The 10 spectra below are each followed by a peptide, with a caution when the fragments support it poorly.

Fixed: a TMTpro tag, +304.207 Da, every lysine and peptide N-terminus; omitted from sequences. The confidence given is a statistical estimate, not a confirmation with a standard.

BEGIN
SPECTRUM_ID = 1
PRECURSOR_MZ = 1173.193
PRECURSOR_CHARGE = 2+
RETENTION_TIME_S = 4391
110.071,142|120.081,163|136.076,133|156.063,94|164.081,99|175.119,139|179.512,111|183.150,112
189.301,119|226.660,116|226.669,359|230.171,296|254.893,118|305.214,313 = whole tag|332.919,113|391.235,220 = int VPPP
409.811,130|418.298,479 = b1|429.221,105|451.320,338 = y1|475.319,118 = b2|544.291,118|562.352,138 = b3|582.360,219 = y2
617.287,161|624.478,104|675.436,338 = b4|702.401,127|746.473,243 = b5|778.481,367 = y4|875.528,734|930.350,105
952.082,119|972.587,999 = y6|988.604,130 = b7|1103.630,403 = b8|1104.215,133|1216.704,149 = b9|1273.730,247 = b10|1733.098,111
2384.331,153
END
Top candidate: LGSIAEIDLGVPPPVMK isolated at M+1 [99%]
Molecular formula: C95[13C]14H184N20[15N]4O29S
Theoretical neutral mass: 2343.3733 Da
Protein: Serrate RNA effector molecule homolog (SRRT, Q9BXP5)
Protein's organism: Homo sapiens

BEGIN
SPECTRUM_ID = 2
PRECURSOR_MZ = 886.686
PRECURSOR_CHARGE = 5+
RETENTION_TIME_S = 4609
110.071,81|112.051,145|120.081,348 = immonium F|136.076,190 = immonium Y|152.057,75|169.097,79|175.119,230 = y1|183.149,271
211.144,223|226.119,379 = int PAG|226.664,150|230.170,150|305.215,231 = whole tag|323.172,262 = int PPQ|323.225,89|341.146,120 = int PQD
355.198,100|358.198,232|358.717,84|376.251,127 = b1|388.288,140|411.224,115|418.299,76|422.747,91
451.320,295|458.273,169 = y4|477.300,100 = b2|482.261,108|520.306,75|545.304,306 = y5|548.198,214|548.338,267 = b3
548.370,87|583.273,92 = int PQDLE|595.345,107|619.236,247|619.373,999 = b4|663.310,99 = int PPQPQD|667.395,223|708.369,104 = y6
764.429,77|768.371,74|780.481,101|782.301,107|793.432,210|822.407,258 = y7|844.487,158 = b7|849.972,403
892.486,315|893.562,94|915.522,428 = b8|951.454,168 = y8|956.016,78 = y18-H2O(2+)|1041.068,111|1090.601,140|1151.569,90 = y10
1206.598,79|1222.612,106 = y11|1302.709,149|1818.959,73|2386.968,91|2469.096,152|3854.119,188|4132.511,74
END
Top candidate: ATAAPAGAPPQPQDLEFTKLPNGLVIASLENYSPVSR isolated at M+1 [50%]; alternatively ATAAPAGAPPQPQDLEFTKLPN[+0.9840]GLVIASLENYSPVSR [35%]; alternatively another sequence or form [15%]
Either deamidation, or the instrument picked a heavier isotope.
Protein: Cytochrome b-c1 complex subunit 2, mitochondrial (UQCRC2, P22695)
Protein's organism: Homo sapiens

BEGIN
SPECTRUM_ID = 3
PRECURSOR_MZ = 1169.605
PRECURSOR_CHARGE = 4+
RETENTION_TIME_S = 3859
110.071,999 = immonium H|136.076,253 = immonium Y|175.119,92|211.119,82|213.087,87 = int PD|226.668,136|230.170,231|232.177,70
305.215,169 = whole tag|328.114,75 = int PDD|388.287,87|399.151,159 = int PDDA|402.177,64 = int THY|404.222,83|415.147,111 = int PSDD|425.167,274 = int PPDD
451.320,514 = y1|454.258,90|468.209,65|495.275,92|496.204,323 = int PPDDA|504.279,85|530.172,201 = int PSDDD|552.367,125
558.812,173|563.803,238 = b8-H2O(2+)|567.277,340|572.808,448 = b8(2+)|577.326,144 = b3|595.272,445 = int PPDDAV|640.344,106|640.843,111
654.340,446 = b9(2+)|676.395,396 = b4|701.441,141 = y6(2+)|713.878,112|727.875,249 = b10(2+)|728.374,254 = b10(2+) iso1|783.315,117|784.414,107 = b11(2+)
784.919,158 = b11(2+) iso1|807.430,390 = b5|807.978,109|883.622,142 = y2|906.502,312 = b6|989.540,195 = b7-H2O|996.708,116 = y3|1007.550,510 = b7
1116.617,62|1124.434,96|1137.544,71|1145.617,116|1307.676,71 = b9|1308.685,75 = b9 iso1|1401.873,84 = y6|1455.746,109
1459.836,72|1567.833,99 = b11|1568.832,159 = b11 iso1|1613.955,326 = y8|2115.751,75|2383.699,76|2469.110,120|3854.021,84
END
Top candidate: GTNVMVTHYFLPPDDAVPSDDDLGTVPDYNQLKK isolated at M+1 [90%]
Molecular formula: C191[13C]21H328N44[15N]6O65S
Theoretical neutral mass: 4673.4145 Da
Protein: Host cell factor 1 (HCFC1, P51610)
Protein's organism: Homo sapiens

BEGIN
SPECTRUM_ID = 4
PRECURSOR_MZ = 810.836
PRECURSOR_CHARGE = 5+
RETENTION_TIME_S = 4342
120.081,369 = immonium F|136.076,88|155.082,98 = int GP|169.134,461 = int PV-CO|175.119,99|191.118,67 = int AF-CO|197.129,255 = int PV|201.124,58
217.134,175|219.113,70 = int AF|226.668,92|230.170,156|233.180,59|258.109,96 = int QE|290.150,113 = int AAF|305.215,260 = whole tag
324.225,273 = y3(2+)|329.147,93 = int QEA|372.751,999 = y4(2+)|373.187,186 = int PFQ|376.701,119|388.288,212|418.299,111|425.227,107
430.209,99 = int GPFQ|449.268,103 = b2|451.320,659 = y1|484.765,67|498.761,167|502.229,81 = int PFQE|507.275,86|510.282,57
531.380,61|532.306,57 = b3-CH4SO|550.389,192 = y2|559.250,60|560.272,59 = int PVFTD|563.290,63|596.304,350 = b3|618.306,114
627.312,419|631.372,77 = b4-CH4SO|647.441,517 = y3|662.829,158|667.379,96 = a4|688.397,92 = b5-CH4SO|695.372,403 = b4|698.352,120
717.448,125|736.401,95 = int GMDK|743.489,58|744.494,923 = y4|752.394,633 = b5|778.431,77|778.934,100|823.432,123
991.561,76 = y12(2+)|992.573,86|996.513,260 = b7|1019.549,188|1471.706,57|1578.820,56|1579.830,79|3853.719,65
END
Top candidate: GSM[+15.9949]VGPFQEAAFALPVSGMDKPVFTDPPVK isolated at M+2 [90%]
Molecular formula: C167[13C]21H294N36[15N]6O51S2
Theoretical neutral mass: 4047.1671 Da
Protein: Peptidyl-prolyl cis-trans isomerase NIMA-interacting 4 (PIN4, Q9Y237)
Protein's organism: Homo sapiens

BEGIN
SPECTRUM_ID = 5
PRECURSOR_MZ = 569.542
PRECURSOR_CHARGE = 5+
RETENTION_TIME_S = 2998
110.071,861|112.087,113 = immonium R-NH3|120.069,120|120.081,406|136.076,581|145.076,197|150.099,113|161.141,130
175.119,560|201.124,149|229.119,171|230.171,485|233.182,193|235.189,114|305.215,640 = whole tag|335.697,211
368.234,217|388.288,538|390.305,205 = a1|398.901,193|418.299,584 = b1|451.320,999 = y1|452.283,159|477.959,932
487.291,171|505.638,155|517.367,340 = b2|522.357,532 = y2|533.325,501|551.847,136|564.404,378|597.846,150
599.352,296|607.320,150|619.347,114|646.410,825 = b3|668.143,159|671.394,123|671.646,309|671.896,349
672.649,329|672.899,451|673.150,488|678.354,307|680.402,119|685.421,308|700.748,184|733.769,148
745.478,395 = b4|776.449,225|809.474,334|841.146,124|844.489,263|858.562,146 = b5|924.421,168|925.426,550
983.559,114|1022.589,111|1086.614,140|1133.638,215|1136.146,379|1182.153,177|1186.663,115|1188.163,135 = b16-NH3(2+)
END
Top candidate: IVEVLLM[+15.9949]KDRESPADAK isolated at M+1 [80%]; alternatively another sequence or form [20%]

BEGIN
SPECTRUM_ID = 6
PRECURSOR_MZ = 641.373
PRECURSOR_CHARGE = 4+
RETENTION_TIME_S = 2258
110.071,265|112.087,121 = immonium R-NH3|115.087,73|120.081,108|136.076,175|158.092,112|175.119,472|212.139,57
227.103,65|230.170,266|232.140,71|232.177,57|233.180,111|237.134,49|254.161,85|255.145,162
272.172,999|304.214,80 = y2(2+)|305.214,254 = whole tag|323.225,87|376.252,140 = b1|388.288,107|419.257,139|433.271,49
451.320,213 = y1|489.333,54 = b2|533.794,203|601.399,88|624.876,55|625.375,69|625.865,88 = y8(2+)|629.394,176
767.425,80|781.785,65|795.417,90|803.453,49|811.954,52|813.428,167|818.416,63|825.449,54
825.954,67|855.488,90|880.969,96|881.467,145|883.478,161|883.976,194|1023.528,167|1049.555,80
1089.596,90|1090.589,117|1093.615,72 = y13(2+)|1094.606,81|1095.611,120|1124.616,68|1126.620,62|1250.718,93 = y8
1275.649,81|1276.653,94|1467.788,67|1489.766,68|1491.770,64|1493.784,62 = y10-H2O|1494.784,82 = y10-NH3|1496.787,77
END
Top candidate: AIEKM[+15.9949]NGMLLNDRK isolated at M+1 [45%]; alternatively AIEKM[+15.9949]N[+0.9840]GMLLNDRK [10%]; alternatively AISFHMKRNQNLLEPR [5%]; alternatively another sequence or form [40%]

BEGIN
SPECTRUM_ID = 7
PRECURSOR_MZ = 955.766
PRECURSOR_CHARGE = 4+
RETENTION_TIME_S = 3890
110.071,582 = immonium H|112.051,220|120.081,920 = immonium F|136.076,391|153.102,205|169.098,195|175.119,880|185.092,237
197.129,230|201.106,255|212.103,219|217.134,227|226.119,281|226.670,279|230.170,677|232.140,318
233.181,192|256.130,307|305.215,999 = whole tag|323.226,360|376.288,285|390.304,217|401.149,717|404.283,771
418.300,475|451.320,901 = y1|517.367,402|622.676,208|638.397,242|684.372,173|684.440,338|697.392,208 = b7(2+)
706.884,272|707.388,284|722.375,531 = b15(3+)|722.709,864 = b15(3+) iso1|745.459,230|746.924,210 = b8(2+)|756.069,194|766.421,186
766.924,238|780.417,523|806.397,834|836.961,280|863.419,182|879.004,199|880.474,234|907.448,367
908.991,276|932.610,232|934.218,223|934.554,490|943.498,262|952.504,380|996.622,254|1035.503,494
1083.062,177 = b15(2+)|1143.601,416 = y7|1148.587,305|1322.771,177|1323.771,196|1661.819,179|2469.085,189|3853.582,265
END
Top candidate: MKETAHSVLGSDANDVVITVPFDFGEK isolated at M+1 [60%]; alternatively another sequence or form [40%]

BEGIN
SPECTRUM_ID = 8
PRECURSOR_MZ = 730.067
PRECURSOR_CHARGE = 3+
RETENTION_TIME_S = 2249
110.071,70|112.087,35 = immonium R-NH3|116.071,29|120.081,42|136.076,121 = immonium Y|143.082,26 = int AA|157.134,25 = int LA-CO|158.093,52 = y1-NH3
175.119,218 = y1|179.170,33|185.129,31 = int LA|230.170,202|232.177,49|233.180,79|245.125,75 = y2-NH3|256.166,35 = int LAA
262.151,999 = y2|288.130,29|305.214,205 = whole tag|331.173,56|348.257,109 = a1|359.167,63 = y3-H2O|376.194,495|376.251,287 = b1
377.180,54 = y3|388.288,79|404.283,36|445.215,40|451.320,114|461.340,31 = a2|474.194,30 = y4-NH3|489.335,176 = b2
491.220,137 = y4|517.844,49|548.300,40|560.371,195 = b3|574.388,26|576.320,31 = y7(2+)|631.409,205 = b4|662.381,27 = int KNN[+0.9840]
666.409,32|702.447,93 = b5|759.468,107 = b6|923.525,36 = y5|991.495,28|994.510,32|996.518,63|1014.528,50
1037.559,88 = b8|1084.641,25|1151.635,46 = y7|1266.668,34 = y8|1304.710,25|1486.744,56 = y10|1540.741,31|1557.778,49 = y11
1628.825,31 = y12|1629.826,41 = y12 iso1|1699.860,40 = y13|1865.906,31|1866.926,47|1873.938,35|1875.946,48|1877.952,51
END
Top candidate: ALAAAGYDVEKNN[+0.9840]SR [80%]; alternatively ALAAAGYDVEKN[+0.9840]NSR [20%]
Too few site-determining ions to place the modification firmly.

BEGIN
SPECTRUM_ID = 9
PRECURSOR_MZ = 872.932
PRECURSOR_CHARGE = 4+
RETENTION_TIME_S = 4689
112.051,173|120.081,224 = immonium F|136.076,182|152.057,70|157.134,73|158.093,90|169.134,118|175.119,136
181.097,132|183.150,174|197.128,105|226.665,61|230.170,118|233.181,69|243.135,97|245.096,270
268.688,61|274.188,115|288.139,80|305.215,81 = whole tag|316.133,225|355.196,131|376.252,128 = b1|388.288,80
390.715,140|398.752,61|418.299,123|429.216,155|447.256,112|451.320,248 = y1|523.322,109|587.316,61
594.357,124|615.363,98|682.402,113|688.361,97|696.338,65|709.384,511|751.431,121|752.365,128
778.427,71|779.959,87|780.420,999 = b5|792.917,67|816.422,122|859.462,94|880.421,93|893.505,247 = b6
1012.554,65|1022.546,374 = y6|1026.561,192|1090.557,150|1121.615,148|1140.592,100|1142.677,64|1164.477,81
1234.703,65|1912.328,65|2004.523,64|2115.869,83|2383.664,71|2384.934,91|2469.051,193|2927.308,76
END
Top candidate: AM[+15.9949]GISIPSPVMEN[+0.9840]NFVDLTEDTEEPK [25%]; alternatively AM[+15.9949]GISIPSPVMENN[+0.9840]FVDLTEDTEEPK [25%]; alternatively AM[+15.9949]GISIPSPVMENNFVDLTEDTEEPK isolated at M+1 [10%]; alternatively another sequence or form [40%]
Either deamidation, or the instrument picked a heavier isotope.

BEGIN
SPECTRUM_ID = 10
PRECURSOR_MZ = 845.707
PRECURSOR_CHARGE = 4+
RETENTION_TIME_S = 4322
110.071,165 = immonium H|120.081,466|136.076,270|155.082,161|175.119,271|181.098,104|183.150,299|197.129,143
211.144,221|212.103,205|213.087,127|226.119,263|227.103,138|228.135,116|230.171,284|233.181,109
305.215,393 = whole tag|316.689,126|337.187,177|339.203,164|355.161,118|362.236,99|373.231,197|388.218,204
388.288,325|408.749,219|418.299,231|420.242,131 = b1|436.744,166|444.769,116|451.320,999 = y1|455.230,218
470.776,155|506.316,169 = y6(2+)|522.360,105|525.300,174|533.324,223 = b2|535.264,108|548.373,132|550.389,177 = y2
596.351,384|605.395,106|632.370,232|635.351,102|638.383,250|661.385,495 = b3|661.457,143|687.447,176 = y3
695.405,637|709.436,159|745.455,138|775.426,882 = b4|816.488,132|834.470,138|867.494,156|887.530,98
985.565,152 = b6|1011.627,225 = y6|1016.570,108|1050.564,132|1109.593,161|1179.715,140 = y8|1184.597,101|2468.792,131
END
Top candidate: DLQNPIIVQLCDQWDNPAPVQHVK isolated at M+1 [85%]; alternatively another sequence or form [15%]
Molecular formula: C139[13C]14H242N36[15N]4O43S
Theoretical neutral mass: 3377.8051 Da
Protein: Structural maintenance of chromosomes flexible hinge domain-containing protein 1 (SMCHD1, A6NHR9)
Protein's organism: Homo sapiens

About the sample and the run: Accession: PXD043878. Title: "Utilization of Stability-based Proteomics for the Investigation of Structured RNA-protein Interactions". Sample species: Homo sapiens. Sample details: strain: LNCaP; material: nuclear lysate. Protein digestion was performed with trypsin. Mass spectrometer: Orbitrap Exploris 480. Fragmentation method: HCD.